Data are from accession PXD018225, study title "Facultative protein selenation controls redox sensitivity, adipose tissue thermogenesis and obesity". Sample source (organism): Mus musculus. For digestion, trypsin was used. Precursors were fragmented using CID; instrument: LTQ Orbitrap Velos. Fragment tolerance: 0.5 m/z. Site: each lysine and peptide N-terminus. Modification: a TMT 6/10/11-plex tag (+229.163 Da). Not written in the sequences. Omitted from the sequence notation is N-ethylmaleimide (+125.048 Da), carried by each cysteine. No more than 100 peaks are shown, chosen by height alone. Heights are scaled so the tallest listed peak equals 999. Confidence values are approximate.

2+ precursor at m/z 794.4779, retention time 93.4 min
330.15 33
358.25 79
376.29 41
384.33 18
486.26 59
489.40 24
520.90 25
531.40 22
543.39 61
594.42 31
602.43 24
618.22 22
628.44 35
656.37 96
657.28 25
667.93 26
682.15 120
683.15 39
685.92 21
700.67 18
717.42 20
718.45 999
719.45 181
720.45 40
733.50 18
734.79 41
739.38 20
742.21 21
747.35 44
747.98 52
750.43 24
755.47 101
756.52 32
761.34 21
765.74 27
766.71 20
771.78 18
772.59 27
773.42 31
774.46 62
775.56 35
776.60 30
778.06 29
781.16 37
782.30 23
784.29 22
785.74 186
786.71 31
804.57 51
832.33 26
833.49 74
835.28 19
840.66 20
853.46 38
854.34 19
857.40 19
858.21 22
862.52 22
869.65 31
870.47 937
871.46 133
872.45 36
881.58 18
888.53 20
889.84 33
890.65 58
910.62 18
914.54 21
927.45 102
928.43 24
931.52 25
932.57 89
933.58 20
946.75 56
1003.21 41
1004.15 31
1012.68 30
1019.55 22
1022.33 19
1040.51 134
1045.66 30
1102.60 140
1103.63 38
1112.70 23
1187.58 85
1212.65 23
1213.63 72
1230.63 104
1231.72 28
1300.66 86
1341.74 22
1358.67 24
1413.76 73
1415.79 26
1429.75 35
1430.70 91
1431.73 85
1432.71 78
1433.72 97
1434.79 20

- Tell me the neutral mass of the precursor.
  1586.941 Da = 2 × (m/z − 1.00728).

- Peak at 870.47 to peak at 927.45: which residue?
  Peak-to-peak difference 56.98; matches glycine (G), residue mass 57.02.

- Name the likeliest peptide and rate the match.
  QQGLVDGLFLLR (prob. 0.99)

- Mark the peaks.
  a1 at 330.15 | b1 at 358.25 | b2 at 486.26 | y4-NH3 at 531.40 | a4 at 628.44 | b4 at 656.37 | b4 iso1 at 657.28 | y6 at 718.45 | y6 iso1 at 719.45 | b5 at 755.47 | b5 iso1 at 756.52 | p-H2O²⁺ at 785.74 | y7 at 833.49 | b6-NH3 at 853.46 | b6-NH3 iso1 at 854.34 | b6 at 870.47 | b6 iso1 at 871.46 | y8-H2O at 914.54 | b7 at 927.45 | b7 iso1 at 928.43 | y8 at 932.57 | y8 iso1 at 933.58 | b8 at 1040.51 | y9 at 1045.66 | y10 at 1102.60 | y10 iso1 at 1103.63 | b9 at 1187.58 | y11-H2O at 1212.65 | y11-NH3 at 1213.63 | y11 at 1230.63 | y11 iso1 at 1231.72 | b10 at 1300.66 | b11 at 1413.76

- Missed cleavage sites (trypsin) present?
  None were missed.

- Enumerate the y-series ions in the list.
  y6, y7, y8, y9, y10 and y11.